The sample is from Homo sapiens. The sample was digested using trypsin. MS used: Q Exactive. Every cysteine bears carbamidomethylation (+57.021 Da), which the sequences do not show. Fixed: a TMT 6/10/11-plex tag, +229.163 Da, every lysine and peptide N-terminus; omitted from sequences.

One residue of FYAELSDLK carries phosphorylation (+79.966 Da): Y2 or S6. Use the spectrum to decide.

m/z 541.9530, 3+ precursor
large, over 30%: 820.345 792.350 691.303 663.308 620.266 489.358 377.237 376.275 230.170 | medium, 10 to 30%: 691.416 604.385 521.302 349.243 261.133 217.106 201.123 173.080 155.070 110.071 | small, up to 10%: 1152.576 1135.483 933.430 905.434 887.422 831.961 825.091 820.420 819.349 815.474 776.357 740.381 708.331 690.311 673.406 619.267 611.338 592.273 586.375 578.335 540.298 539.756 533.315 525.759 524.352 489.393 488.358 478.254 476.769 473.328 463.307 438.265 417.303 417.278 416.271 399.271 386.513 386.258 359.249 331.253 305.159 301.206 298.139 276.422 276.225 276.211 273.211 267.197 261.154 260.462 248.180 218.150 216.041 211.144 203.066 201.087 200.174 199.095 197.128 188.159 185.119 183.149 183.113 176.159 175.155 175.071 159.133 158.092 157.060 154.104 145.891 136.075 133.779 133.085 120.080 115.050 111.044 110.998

The answer is Y2, corresponding to FY[Phospho]AELSDLK. The observation of b2 at 620.266, b3 at 691.303 and b4 at 820.345 is consistent with Y2 and inconsistent with S6.

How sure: almost certain, 99%
Matched peaks: F immonium = 120.080, Y immonium = 136.075, int(SD-CO) = 175.071, int(LS-H2O) = 183.113, int(AE) = 201.087, int(LS) = 201.123, int(SD) = 203.066, Y(ph) immonium = 216.041, whole tag = 230.170, a1 = 349.243, y1-NH3 = 359.249, y1 = 376.275, b1 = 377.237, y2 = 489.358, y3-H2O = 586.375, a2 = 592.273, y3 = 604.385, b2 = 620.266, a3 = 663.308, y4-H2O = 673.406, b3 = 691.303, y4 = 691.416, a4 = 792.350, b4 = 820.345, a5 = 905.434, b5 = 933.430, b7 = 1135.483